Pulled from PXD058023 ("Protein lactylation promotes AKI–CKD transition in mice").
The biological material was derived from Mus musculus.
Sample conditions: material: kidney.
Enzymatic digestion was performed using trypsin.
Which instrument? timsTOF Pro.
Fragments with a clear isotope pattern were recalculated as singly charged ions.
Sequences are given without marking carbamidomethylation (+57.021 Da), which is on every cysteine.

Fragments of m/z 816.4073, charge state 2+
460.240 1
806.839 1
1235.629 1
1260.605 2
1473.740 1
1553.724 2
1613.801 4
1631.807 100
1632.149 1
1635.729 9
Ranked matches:
* GTHTWEK[+86.0368]FVSPEK | 0.35
Peak labels:
m/z 460.24: y4
m/z 1235.63: y9
m/z 1473.74: y11
m/z 1631.81: parent